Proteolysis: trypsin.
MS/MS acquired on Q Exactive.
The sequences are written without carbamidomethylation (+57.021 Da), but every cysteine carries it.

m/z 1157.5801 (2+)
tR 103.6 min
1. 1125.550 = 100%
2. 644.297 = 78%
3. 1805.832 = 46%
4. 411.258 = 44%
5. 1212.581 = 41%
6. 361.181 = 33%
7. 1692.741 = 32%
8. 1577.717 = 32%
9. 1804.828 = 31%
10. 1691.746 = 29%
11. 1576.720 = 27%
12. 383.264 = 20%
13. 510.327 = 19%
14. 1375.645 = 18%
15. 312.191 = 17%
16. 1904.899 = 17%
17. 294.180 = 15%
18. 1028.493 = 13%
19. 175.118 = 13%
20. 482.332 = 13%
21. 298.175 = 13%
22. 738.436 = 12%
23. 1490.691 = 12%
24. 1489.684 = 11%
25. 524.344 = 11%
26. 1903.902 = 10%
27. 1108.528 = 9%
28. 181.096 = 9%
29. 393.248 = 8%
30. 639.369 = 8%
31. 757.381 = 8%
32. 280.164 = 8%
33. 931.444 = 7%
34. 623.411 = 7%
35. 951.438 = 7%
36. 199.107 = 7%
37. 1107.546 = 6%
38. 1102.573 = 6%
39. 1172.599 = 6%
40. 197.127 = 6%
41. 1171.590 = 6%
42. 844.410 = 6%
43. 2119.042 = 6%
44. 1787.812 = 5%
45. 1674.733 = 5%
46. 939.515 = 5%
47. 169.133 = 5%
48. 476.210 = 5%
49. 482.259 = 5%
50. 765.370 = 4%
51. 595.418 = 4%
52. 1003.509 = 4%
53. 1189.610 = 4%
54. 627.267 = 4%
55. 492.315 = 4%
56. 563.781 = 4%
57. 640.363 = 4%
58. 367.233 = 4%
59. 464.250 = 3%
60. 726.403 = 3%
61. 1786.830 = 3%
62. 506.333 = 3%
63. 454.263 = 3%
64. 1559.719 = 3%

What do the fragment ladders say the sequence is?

The 2+ precursor at m/z 1157.5801 corresponds to a neutral mass of 2313.146 Da.

Reading the y ions from the C-terminus, with water plus a proton (19.018) as the start:
y1 175.118: +156.100 = R
y ion 361.181: +186.063 = a gap consistent with W, or A + D, or E + G
y ion 476.210: +115.029 = D
y ion 644.297: +168.087 = a gap consistent with A + P
y ion 757.381: +113.084 = L/I
y ion 844.410: +87.029 = S
y ion 931.444: +87.034 = S
y ion 1028.493: +97.049 = P
y ion 1125.550: +97.057 = P
y ion 1212.581: +87.031 = S
y ion 1375.645: +163.064 = Y
y ion 1489.684: +114.039 = N
y ion 1576.720: +87.036 = S
y ion 1691.746: +115.026 = D
y ion 1804.828: +113.082 = L/I
y ion 1903.902: +99.074 = V
Last y -> MH+ (whole peptide): 410.25 = a gap, left open

b ladder from the N-terminus, baseline proton = 1.007:
b2 197.127: +196.120 = a gap consistent with P + V
b3 298.175: +101.048 = T
b4 411.258: +113.083 = L/I
b5 510.327: +99.069 = V
b6 623.411: +113.084 = L/I
b7 738.436: +115.025 = D
b9 939.515: +201.079 = a gap consistent with N + S
b10 1102.573: +163.058 = Y
b11 1189.610: +87.037 = S

What the steps support is <196.120>TLVLDSNYSPPSSL<168.087>D<186.063>R; they leave the rest open. L is written for L/I.

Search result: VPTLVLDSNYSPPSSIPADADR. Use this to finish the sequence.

196.120 = VP (calculated 196.121)
168.087 = PA (calculated 168.090)
186.063 = AD (calculated 186.064)
Total: 2313.149 Da calculated, 2313.146 Da from the precursor.

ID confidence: 99%
Annotation:
* 169.133 = a2
* 175.118 = y1
* 181.096 = int. PT-H2O
* 197.127 = b2
* 199.107 = int. PT
* 280.164 = b3-H2O
* 294.180 = int. PTL-H2O
* 298.175 = b3
* 312.191 = int. PTL
* 361.181 = y3
* 383.264 = a4
* 393.248 = b4-H2O
* 411.258 = b4
* 476.210 = y4
* 482.259 = int. PPSSI
* 482.332 = a5
* 492.315 = b5-H2O
* 510.327 = b5
* 524.344 = int. PTLVL
* 595.418 = a6
* 623.411 = b6
* 627.267 = y6-NH3
* 639.369 = int. PTLVLD
* 644.297 = y6
* 738.436 = b7
* 757.381 = y7
* 844.410 = y8
* 931.444 = y9
* 939.515 = b9
* 1028.493 = y10
* 1102.573 = b10
* 1107.546 = y11-H2O
* 1108.528 = y11-NH3
* 1125.550 = y11
* 1171.590 = b11-H2O
* 1172.599 = b11-H2O isotope
* 1189.610 = b11
* 1212.581 = y12
* 1375.645 = y13
* 1489.684 = y14
* 1490.691 = y14 isotope
* 1576.720 = y15
* 1577.717 = y15 isotope
* 1691.746 = y16
* 1692.741 = y16 isotope
* 1786.830 = y17-H2O
* 1787.812 = y17-NH3
* 1804.828 = y17
* 1805.832 = y17 isotope
* 1903.902 = y18
* 1904.899 = y18 isotope